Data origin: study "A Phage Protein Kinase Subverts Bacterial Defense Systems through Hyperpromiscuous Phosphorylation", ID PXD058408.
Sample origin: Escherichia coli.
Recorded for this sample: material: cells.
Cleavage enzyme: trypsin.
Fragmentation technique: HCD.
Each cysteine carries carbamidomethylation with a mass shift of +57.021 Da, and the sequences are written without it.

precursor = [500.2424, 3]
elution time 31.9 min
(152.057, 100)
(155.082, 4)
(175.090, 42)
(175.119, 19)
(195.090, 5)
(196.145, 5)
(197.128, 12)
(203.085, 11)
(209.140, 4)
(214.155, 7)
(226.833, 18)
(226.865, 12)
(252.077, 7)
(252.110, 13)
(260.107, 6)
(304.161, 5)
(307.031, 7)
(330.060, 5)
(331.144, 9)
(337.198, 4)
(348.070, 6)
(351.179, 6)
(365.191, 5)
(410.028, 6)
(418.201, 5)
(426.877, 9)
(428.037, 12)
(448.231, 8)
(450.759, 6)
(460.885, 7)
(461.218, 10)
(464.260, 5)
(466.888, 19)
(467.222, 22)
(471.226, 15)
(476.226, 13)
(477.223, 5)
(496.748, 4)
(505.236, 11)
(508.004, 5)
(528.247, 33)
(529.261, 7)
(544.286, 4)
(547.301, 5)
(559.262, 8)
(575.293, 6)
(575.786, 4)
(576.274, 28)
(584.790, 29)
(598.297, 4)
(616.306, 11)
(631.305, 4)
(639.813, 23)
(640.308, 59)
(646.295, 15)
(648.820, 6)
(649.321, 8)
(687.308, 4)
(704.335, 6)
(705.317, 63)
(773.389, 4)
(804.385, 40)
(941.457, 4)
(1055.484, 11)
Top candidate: AMQLGGHVEASNER
Probability correct: 99%
Formula: C60H99N21O22S; Monoisotopic mass: 1497.6994 Da; Precursor mass error: +4.0 ppm; Intensity explained: 53%; Backbone bonds with an ion: 11 of 13; Measured neutral mass: 1497.705 Da
Interpreted peaks:
(152.057, 100) n/a
(155.082, 4) n/a
(175.090, 42) a2
(175.119, 19) y1
(195.090, 5) n/a
(196.145, 5) n/a
(197.128, 12) n/a
(203.085, 11) b2
(209.140, 4) n/a
(214.155, 7) n/a
(226.833, 18) n/a
(226.865, 12) n/a
(252.077, 7) n/a
(252.110, 13) internal GGH
(260.107, 6) internal MQ
(304.161, 5) y2
(307.031, 7) n/a
(330.060, 5) n/a
(331.144, 9) b3
(337.198, 4) n/a
(348.070, 6) n/a
(351.179, 6) internal GGHV
(365.191, 5) internal LGGH
(410.028, 6) n/a
(418.201, 5) y3
(426.877, 9) n/a
(428.037, 12) n/a
(448.231, 8) n/a
(450.759, 6) n/a
(460.885, 7) n/a
(461.218, 10) n/a
(464.260, 5) n/a
(466.888, 19) n/a
(467.222, 22) n/a
(471.226, 15) y8^2+
(476.226, 13) n/a
(477.223, 5) n/a
(496.748, 4) n/a
(505.236, 11) y4
(508.004, 5) n/a
(528.247, 33) y10^2+
(529.261, 7) n/a
(544.286, 4) n/a
(547.301, 5) n/a
(559.262, 8) n/a
(575.293, 6) n/a
(575.786, 4) y11-H2O^2+
(576.274, 28) y5
(584.790, 29) y11^2+
(598.297, 4) n/a
(616.306, 11) n/a
(631.305, 4) n/a
(639.813, 23) y12-H2O^2+
(640.308, 59) y12-NH3^2+
(646.295, 15) n/a
(648.820, 6) y12^2+
(649.321, 8) y12^2+ isotope
(687.308, 4) y6-H2O
(704.335, 6) n/a
(705.317, 63) y6
(773.389, 4) n/a
(804.385, 40) y7
(941.457, 4) n/a
(1055.484, 11) y10